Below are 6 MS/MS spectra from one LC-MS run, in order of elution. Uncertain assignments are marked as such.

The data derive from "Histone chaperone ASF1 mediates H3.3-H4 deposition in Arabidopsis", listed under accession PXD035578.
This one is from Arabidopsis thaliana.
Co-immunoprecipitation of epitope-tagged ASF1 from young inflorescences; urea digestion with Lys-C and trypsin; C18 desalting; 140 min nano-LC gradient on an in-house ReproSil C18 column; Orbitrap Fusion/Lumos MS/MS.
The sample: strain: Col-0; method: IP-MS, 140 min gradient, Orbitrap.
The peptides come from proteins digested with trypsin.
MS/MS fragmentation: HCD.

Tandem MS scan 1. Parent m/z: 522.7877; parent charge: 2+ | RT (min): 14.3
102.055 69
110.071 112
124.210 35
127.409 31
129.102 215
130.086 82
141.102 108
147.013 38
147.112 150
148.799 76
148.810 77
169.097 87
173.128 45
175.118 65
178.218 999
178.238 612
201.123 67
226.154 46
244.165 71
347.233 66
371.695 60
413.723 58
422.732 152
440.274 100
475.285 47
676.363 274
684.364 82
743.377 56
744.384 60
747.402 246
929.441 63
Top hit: LSPASNGATVK [95%]
Modifications: none | Chemical formula: C44H77N13O16 | Theoretical neutral mass: 1043.5611 Da
Fragment annotation: {"y1-18": 129.102, "y1-17": 130.086, "y1": 147.112, "a2": 173.128, "b2": 201.123, "y3": 347.233, "y9-18^2": 413.723, "y9^2": 422.732, "y5": 475.285, "y7": 676.363, "y8": 747.402}

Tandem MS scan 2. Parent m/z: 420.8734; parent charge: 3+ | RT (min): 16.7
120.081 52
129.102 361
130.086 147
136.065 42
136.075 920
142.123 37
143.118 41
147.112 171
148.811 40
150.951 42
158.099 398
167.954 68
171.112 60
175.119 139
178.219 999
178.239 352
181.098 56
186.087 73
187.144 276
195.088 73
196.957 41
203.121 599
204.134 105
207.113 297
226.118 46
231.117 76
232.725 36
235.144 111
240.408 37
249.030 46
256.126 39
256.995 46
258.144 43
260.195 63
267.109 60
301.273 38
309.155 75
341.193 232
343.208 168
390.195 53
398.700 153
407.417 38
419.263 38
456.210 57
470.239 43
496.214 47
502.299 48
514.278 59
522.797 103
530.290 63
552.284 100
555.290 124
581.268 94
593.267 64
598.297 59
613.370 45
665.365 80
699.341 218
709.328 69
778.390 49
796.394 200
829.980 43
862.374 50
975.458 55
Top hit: not identified

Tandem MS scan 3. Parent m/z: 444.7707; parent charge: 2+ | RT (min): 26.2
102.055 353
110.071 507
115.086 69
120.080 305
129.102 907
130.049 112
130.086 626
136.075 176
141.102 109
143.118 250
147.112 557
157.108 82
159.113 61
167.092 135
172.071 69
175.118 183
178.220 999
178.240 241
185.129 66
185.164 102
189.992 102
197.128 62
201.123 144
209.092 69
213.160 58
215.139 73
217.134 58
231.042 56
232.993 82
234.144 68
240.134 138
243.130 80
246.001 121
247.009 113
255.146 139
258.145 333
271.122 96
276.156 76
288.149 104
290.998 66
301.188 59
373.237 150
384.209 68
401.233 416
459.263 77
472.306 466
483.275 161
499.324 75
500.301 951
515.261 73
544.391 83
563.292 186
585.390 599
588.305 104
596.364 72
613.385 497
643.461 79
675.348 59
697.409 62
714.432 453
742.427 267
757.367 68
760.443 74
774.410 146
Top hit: RMIVLEK [85%]
Modifications: none | Chemical formula: C39H73N11O10S | Theoretical neutral mass: 887.5263 Da
Fragment annotation: {"E immonium": 102.055, "y1-18": 129.102, "y1-17": 130.086, "y1": 147.112, "y2-18": 258.145, "b2-17": 271.122, "y2": 276.156, "b2": 288.149, "a3": 373.237, "b3-17": 384.209, "b3": 401.233, "a4": 472.306, "b4-17": 483.275, "b4": 500.301, "a5": 585.390, "b5-17": 596.364, "b5": 613.385, "a6": 714.432, "b6": 742.427}

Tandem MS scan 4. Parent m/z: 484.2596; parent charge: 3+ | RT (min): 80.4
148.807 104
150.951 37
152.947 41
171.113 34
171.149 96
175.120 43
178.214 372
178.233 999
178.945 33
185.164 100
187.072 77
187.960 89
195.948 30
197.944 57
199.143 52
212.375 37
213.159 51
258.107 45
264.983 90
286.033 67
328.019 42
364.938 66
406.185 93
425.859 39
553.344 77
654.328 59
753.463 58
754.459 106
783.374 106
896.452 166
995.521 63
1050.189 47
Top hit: no reliable match

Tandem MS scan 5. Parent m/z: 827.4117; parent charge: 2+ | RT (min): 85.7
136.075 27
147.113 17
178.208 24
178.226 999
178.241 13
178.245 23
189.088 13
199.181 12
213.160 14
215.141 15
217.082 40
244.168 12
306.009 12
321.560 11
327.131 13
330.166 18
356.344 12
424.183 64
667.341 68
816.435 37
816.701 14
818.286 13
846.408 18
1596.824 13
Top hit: SELVDGLC[+57.0215]LPPNDPK [85%]
Modifications: carbamidomethylation on C8 | Chemical formula: C71H116N18O25S | Theoretical neutral mass: 1652.8080 Da
Fragment annotation: {"y1": 147.113, "a2": 189.088, "b2": 217.082, "y2": 244.168, "b3": 330.166, "y6": 667.341}

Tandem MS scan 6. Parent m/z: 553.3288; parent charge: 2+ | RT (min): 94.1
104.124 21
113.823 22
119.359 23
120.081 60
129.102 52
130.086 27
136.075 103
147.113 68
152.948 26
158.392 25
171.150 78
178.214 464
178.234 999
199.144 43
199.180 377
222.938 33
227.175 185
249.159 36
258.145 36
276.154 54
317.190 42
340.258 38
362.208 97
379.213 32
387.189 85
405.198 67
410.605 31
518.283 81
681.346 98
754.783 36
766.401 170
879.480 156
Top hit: no reliable match